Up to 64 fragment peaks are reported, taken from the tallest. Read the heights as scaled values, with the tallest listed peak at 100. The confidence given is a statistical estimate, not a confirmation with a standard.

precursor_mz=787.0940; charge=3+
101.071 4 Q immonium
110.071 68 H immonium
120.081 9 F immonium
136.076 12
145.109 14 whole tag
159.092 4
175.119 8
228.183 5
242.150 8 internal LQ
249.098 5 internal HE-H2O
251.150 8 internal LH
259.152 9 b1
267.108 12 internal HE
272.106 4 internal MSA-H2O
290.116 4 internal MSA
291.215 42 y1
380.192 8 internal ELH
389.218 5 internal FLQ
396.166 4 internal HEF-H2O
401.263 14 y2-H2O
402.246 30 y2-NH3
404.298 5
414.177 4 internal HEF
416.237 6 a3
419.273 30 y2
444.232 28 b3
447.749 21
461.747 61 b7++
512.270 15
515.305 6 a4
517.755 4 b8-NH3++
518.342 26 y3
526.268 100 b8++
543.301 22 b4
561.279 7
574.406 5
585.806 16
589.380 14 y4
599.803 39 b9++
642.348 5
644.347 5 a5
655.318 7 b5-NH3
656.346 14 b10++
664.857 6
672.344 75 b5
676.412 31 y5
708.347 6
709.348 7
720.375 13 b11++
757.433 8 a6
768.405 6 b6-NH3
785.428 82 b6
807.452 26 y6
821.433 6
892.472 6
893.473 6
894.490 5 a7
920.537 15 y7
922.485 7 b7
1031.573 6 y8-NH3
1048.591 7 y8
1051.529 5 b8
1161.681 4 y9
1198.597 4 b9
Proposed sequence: (+144.10)-NGQVELHEFLQLMSAVQK(+144.10)
Reliability: high, 99%
Modifications: an iTRAQ 4-plex tag on the N-terminus and an iTRAQ 4-plex tag on K18
Formula: C99[13C]6H171N27[15N]2O30S
Monoisotopic mass: 2358.2609 Da
Precursor mass error: -0.3 ppm
Intensity explained: 87%
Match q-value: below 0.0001
From protein: Glycerol-3-phosphate dehydrogenase, mitochondrial (Gpd2, Q64521)
Location: 676-693
Neutral mass: 2358.260 Da
Order taken from the database: G2-Q3

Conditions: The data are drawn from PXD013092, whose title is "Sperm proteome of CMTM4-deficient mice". The biological source of the sample is Mus musculus. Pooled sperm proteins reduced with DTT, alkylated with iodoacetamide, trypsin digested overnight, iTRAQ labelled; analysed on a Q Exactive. Conditions of this sample: material: sperm; itraq mix: Cmtm4 knockout and wild type. For digestion, trypsin was used. The data come from Q Exactive.